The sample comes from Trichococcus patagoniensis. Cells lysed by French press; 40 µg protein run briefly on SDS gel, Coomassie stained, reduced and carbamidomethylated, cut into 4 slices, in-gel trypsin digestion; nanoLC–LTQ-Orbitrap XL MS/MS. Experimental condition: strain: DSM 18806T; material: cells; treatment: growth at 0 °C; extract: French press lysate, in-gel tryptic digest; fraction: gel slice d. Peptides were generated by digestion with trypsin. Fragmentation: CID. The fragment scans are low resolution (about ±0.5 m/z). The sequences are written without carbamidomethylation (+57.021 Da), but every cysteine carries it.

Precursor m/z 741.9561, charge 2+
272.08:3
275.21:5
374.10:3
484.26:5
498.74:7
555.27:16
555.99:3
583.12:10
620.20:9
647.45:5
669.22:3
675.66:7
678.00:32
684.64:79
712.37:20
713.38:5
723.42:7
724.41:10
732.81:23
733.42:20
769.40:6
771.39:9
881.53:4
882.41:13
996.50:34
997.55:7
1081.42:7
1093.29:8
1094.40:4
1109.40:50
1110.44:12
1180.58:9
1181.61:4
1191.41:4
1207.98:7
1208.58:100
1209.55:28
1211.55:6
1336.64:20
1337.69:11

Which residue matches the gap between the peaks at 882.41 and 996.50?
The spacing of 114.09 matches asparagine (N), whose residue mass is 114.04.

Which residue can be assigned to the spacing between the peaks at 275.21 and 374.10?
The spacing comes out at 98.89. That corresponds to valine (V), residue mass 99.07.

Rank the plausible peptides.
1. DRVIVEGINIVKK (prob. 0.99)

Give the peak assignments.
1208.58: b11; 684.64: y12 2+; 1109.40: b10; 996.50: b9; 1209.55: b11 13C; 732.81: parent-H2O 2+; 712.37: b6; 1336.64: b12; 555.27: a5 or b10 2+; 882.41: b8; 1110.44: b10 13C; 1337.69: b12 13C; 583.12: b5; 1180.58: a11; 771.39: y7; 997.55: b9 13C; 1081.42: a10; 498.74: b9 2+; 1211.55: y11; 769.40: b7; 484.26: b4; 275.21: y2; 713.38: b6 13C; 1191.41: b11-NH3; 272.08: b2; 374.10: y3

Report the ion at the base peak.
The ion observed at m/z 1208.58 is b11. It represents the first 11 residues (DRVIVEGINIV), charge 1+.

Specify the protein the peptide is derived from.
Large ribosomal subunit protein uL24 (rplX, A0A2T5IP82), residues 31 to 43.

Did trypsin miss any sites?
2 skipped, after R2 and K12.